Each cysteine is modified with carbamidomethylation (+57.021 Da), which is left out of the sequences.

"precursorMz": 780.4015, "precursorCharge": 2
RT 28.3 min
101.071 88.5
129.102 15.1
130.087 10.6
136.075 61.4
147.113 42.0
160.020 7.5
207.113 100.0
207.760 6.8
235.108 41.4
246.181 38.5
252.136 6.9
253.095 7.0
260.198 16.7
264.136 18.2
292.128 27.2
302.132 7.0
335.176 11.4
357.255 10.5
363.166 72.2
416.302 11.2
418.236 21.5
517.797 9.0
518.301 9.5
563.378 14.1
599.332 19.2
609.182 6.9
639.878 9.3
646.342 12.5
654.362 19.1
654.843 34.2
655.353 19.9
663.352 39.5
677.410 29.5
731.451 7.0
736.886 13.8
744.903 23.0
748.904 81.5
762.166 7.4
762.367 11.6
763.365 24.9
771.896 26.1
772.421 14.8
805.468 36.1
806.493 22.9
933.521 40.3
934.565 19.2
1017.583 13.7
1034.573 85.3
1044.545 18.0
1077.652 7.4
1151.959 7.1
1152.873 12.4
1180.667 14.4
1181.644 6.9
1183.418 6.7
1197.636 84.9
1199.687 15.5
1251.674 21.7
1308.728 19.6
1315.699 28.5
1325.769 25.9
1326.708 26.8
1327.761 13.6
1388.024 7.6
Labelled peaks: 147.113 [y1] | 260.198 [y2] | 416.302 [y3] | 677.410 [y5] | 805.468 [y6] | 933.521 [y7] | 1034.573 [y8] | 517.797 [y8²⁺] | 1197.636 [y9] | 599.332 [y9²⁺] | 663.352 [y10²⁺] | 235.108 [b2] | 363.166 [b3] | 129.102 [y1-H2O] | 130.087 [y1-NH3] | 654.843 [y10-NH3²⁺] | 207.113 [a2] | 335.176 [a3] | 771.896 [prec-NH3²⁺] | 264.136 [int YQ-CO] | 292.128 [int YQ] | 101.071 [imm(Q)] | 136.075 [imm(Y)] | 518.301 [y8²⁺+i]
Potential peptides:
- AYQYTQQNFRLK [near certain, 99%]
PTMs: none | Calculated mass: 1558.7892 Da | Precursor error: -0.5 ppm | Intensity explained: 58% | Bonds covered: 9 of 11 | Protein match: GTPase IMAP family member 6 (GIMAP6, Q6P9H5) | Location: 235-246 | Protein's organism: Homo sapiens | Measured neutral mass: 1558.788 Da | Stretches of unproven order: A1-Y2, N8-F9

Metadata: The biological source of the sample is Homo sapiens. Protein cleavage by trypsin. The fragments were produced by HCD.